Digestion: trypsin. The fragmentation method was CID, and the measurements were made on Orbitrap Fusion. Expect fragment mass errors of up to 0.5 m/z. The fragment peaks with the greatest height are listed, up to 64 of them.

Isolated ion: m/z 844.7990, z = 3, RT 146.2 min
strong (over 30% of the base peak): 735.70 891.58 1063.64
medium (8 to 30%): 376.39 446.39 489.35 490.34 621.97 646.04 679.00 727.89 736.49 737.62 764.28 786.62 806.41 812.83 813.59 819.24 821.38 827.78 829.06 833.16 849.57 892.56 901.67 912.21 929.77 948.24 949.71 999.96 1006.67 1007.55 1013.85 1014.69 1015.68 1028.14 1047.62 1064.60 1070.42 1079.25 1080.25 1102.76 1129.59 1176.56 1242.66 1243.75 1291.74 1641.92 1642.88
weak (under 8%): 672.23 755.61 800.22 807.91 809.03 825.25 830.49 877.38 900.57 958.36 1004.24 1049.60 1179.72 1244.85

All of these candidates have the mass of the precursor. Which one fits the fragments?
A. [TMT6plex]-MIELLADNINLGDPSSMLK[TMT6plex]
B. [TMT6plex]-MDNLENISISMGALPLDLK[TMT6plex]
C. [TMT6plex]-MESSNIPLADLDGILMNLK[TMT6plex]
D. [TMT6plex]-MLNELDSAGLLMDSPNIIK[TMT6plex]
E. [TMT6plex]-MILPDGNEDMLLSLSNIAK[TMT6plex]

A fits best.

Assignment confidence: 99%
Annotated peaks:
| m/z | ion |
|---|---|
| 376.39 | y1 |
| 446.39 | a2 or y6^2+ |
| 489.35 | y2 |
| 621.97 | b9^2+ |
| 646.04 | y10^2+ |
| 679.00 | b10^2+ |
| 735.70 | b11^2+ |
| 764.28 | b12^2+ |
| 807.91 | y13-18^2+ |
| 821.38 | b13^2+ |
| 891.58 | y6 |
| 892.56 | y6 M+1 |
| 900.57 | b6 |
| 948.24 | b16-18^2+ |
| 1006.67 | y7 |
| 1007.55 | y7 M+1 |
| 1013.85 | b17-18^2+ |
| 1015.68 | b7 |
| 1063.64 | y8 |
| 1064.60 | y8 M+1 |
| 1079.25 | b18^2+ |
| 1129.59 | b8 |
| 1176.56 | y9 |
| 1242.66 | b9 |
| 1243.75 | b9 M+1 |
| 1641.92 | b13 |
| 1642.88 | b13 M+1 |